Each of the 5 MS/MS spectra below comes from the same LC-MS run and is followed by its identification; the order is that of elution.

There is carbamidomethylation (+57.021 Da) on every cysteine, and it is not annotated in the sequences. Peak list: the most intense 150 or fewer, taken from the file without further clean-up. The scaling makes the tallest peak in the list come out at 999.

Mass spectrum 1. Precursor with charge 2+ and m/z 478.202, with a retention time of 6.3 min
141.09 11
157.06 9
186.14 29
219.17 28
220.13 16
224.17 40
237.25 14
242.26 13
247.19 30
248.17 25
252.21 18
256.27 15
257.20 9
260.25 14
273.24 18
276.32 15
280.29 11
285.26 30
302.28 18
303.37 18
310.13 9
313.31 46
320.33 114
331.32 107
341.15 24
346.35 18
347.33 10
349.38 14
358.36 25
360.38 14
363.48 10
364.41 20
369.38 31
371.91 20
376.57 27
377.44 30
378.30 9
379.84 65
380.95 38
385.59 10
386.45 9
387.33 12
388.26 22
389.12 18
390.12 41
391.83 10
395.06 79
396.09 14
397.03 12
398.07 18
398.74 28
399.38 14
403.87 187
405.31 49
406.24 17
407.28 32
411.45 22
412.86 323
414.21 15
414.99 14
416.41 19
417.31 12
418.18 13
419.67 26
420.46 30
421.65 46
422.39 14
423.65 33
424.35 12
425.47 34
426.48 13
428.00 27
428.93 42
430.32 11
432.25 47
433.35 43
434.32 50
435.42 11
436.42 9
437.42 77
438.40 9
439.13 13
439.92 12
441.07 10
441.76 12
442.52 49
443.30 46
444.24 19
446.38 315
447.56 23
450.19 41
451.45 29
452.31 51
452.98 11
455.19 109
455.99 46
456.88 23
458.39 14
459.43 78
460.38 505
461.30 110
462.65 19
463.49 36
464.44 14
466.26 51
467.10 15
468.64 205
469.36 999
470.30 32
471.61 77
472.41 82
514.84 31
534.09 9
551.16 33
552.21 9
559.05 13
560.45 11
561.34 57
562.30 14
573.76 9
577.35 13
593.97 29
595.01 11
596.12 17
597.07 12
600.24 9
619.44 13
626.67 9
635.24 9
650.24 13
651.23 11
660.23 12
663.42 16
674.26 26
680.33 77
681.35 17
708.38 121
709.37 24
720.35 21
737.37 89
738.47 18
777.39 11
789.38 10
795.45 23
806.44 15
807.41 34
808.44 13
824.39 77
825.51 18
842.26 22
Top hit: CSM(ox)REGSL
Certainty: confident, 99%
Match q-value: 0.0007 | Protein: Netrin-G2 (NTNG2, Q96CW9) | Order not shown by the fragments: none
Interpreted peaks: prec-H2O++ = 469.36, b(7)++ = 412.86, b(7)-H2O++ = 403.87, y(6) = 708.38, b(6) = 737.37, b(3) = 395.06, b(5) = 680.33, b(7) = 824.39, y(5) = 561.34, y(4) = 405.31, b(7)-NH3 = 807.41, b(4) = 551.16, y(2) = 219.17, b(2) = 248.17, y(7) = 795.45, b(6)-NH3 = 720.35, b(6) iso1 = 738.47, b(7) iso1 = 825.51, y(4) iso1 = 406.24, b(5) iso1 = 681.35, b(3) iso1 = 396.09, y(5) iso1 = 562.30, b(7)-NH3 iso1 = 808.44, b(4) iso1 = 552.21

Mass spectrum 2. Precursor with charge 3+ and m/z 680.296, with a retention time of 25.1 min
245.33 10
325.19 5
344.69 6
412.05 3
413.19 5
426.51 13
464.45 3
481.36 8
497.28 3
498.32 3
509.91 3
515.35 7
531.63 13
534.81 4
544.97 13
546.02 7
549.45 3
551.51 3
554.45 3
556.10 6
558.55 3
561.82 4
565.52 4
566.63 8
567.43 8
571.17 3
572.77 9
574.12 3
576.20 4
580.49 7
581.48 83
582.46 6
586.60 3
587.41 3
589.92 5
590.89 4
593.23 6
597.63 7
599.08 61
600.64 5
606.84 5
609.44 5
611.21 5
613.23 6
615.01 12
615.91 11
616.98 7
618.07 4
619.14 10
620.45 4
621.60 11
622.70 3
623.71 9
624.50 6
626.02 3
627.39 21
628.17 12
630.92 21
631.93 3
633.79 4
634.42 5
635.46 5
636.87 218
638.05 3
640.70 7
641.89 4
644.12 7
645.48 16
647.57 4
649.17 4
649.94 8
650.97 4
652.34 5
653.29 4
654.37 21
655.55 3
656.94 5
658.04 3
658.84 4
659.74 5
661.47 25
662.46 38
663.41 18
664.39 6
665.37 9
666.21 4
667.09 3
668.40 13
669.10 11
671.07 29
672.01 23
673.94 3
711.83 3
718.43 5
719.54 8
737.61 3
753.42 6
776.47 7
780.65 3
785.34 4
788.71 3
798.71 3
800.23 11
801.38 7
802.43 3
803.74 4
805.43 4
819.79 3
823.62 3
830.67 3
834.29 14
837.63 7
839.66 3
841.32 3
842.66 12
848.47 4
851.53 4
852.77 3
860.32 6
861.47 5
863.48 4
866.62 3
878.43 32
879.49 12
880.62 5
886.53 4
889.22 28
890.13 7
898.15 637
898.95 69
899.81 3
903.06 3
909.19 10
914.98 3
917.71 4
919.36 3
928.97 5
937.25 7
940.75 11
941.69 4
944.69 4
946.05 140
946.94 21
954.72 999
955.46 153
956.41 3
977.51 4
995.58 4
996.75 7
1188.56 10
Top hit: WRQGCYPNVCDDDQLL
Certainty: probable, 90%
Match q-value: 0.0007 | Protein: Netrin-G2 (NTNG2, Q96CW9) | Order not shown by the fragments: W1-V9, D11-Q14
Interpreted peaks: b(15)++ = 954.72, b(14)++ = 898.15, b(9)++ = 581.48, y(7) = 878.43, b(10)++ = 661.47, y(7) iso1 = 879.49

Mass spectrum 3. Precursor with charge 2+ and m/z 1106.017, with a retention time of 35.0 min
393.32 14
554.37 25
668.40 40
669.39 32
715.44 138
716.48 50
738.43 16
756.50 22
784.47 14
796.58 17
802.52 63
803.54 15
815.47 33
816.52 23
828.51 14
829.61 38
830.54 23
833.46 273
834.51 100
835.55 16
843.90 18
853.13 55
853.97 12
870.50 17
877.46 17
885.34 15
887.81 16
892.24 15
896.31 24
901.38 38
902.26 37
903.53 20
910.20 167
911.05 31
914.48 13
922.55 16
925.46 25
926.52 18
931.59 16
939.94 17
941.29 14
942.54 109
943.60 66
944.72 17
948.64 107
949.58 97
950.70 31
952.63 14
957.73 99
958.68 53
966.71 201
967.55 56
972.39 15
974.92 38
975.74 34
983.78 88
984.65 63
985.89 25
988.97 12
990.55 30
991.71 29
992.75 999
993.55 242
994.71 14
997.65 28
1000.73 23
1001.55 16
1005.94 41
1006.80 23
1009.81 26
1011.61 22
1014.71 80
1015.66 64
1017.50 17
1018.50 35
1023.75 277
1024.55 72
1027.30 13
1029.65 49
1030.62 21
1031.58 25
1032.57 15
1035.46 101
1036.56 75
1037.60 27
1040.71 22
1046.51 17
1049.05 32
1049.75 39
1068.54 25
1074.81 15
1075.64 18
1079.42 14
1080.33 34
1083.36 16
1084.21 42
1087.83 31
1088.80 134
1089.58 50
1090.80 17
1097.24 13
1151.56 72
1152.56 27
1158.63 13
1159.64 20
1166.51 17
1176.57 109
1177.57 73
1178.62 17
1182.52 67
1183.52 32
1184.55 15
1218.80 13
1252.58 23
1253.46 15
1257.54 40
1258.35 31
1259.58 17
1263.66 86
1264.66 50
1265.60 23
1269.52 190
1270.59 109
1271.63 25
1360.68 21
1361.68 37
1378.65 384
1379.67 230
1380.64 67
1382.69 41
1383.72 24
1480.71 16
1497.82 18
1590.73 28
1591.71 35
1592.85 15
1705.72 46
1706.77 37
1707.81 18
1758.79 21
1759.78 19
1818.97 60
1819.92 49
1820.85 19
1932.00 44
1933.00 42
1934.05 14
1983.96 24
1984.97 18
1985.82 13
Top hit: NLPKTCDISFSDPDDLLNF
Certainty: confident, 99%
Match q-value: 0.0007 | Protein: NEDD8-conjugating enzyme Ubc12 (UBE2M, P61081) | Order not shown by the fragments: P3-K4, C6-D7, P13-D14
Interpreted peaks: y(17)++ = 992.75, b(12) = 1378.65, b(18)++ = 1023.75, y(7) = 833.46, b(12) iso1 = 1379.67, b(17)++ = 966.71, y(11) = 1269.52, b(16)++ = 910.20, b(8) = 942.54, b(10) = 1176.57, y(11) iso1 = 1270.59, y(8) = 948.64, y(9) = 1035.46, y(7) iso1 = 834.51, y(17)-H2O++ = 983.78, b(11) = 1263.66, b(18)-H2O++ = 1014.71, y(9) iso1 = 1036.56, b(10) iso1 = 1177.57, y(10) = 1182.52, b(8) iso1 = 943.60, b(16) = 1818.97, b(11) iso1 = 1264.66, b(9) = 1029.65, b(16) iso1 = 1819.92, b(15) = 1705.72, b(17) = 1932.00, b(17) iso1 = 1933.00, y(12) = 1382.69, b(12)-NH3 = 1361.68, b(15) iso1 = 1706.77, y(9)-NH3 = 1018.50, y(7)-H2O = 815.47, y(10) iso1 = 1183.52, y(18)++ = 1049.05, b(14) = 1590.73, b(8)-NH3 = 925.46, b(5) = 554.37, y(12) iso1 = 1383.72, y(17) = 1983.96, y(11)-NH3 = 1252.58, b(9)-H2O = 1011.61, y(15) = 1758.79, b(12)-H2O = 1360.68, b(9) iso1 = 1030.62, b(10)-NH3 = 1159.64, y(15) iso1 = 1759.78, b(8)-NH3 iso1 = 926.52, y(17) iso1 = 1984.97, y(11)-NH3 iso1 = 1253.46

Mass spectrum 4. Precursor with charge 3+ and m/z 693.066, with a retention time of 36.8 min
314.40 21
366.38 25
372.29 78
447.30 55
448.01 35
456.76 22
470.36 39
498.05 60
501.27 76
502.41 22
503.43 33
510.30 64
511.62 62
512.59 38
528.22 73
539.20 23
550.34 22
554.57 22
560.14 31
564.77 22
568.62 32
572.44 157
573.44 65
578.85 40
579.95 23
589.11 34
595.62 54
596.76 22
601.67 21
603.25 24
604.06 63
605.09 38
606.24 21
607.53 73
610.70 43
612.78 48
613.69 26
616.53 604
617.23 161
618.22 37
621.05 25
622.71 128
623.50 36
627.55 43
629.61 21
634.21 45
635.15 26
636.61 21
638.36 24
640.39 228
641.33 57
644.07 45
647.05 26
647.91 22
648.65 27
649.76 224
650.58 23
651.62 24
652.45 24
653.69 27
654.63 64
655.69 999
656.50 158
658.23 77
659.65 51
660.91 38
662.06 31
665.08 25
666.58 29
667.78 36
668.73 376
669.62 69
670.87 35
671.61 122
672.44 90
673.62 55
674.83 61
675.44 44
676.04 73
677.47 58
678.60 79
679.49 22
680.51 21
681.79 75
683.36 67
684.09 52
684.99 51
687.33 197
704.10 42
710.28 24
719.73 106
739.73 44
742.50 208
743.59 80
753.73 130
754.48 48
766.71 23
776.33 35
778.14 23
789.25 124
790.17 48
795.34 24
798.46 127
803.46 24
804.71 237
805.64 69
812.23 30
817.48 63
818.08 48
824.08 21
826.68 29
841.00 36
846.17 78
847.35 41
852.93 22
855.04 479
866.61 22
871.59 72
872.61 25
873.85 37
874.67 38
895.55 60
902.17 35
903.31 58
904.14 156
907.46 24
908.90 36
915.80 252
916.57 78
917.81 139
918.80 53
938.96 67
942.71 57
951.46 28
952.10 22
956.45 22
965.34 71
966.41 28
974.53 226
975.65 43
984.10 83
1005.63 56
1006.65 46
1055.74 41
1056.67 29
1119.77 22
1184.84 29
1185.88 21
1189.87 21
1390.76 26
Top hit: (ac)-ALSRGLPRELAEAVAGGRVL
Certainty: confident, 99%
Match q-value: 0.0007 | Protein: SUMO-activating enzyme subunit 2 (UBA2, Q9UBT2) | Order not shown by the fragments: L2-R4, G5-L6, P7-E9, L10-A11, G16-R18, V19-L20
Interpreted peaks: y(19)+++ = 655.69, b(18)+++ = 616.53, b(12)++ = 668.73, y(16)++ = 804.71, b(6) = 640.39, b(19)+++ or y(19)-H2O+++ = 649.76, y(8) = 742.50, prec-H2O+++ = 687.33, y(6) = 572.44, b(14)++ = 753.73, b(15)++ = 789.25, y(7) = 671.61, y(14)++ = 719.73, y(8) iso1 = 743.59, y(5) = 501.27, y(9) = 871.59, y(6) iso1 = 573.44, b(6) iso1 = 641.33, y(11) = 1055.74, b(4) = 470.36, y(11) iso1 = 1056.67, y(9) iso1 = 872.61, y(5) iso1 = 502.41

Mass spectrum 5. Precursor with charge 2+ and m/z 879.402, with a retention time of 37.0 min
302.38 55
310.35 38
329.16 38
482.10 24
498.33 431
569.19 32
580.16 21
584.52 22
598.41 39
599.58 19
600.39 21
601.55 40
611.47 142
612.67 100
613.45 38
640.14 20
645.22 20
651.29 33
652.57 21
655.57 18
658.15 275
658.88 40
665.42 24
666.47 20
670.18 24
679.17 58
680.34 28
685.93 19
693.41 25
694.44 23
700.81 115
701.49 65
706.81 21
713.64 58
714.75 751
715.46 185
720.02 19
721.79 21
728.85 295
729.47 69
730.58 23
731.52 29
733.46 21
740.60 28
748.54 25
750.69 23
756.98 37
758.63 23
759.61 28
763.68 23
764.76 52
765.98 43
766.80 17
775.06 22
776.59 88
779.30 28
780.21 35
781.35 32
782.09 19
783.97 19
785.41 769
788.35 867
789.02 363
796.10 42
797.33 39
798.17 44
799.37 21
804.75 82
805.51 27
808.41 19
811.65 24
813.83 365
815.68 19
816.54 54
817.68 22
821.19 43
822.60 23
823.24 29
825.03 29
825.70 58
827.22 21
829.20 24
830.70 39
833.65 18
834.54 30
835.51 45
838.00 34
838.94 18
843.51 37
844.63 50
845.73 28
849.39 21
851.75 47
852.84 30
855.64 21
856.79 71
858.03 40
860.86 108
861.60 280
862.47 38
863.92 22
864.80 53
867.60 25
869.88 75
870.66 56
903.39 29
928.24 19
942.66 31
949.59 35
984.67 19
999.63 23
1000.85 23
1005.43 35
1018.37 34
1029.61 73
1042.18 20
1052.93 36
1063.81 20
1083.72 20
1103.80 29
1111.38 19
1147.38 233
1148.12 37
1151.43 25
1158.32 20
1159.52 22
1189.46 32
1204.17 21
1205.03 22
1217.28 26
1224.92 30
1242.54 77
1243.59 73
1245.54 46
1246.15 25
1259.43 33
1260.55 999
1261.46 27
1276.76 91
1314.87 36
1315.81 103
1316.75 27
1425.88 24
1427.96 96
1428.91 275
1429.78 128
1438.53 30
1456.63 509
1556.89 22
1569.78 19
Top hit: NYGFSCSSDELPVLGL
Certainty: confident, 99%
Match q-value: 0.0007 | Protein: Galectin-3-binding protein (LGALS3BP, Q08380) | Order not shown by the fragments: N1-F4, P12-V13, G15-L16
Interpreted peaks: b(11) = 1260.55, a(7) = 788.35, b(13) = 1456.63, y(5) = 498.33, b(10) = 1147.38, y(6) = 611.47, y(12) = 1276.76, b(11)-H2O = 1242.54, b(11)-H2O iso1 = 1243.59, y(10) = 1029.61, b(9) = 1018.37, b(5) = 569.19, b(8) = 903.39, y(7) = 740.60, b(11) iso1 = 1261.46, b(14) = 1569.78

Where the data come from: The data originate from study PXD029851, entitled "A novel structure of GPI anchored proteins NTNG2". Species: Homo sapiens. The study examines which ethanolamine-phosphate on the GPI glycan (on the second or third mannose) bridges the GPI-anchored protein NTNG2. HA-tagged NTNG2 expressed in Expi293F cells was released by PI-PLC, purified, and its C-terminal GPI-linked peptide was characterised by LC-MS/MS. A single run is deposited. Sample details: strain: Expi293F; material: purified protein from PI-PLC-released cell supernatant; genotype: transient expression of HA-NTNG2; extract: HA affinity purification, in-gel chymotrypsin digest. Peptides were generated by digestion with chymotrypsin. Data were collected on LTQ Orbitrap Velos. MS2 resolution: low (0.5 m/z tolerance).